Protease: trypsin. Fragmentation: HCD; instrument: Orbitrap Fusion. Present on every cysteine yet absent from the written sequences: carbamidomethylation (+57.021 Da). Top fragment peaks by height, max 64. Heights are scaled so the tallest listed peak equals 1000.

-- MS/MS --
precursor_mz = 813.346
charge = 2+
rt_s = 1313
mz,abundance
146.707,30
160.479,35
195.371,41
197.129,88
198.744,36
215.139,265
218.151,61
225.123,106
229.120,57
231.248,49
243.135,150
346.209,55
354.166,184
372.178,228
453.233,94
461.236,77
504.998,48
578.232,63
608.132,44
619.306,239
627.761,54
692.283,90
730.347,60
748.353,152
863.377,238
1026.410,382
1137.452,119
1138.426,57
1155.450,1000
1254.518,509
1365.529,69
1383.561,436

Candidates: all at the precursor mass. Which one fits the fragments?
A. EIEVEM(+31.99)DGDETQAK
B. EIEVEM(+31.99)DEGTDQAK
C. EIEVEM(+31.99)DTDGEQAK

The peptide is EIEVEM(+31.99)DEGTDQAK (B).

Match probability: 90%
Labelled peaks:
215.139,a2
218.151,y2
225.123,b2-H2O
229.120,int. EV
243.135,b2
346.209,y3
354.166,b3-H2O
372.178,b3
453.233,b4-H2O
461.236,y4
578.232,y10²⁺
619.306,y6
627.761,y11²⁺
692.283,y12²⁺
748.353,y7
863.377,y8
1026.410,y9
1138.426,y10-NH3
1155.450,y10
1254.518,y11
1383.561,y12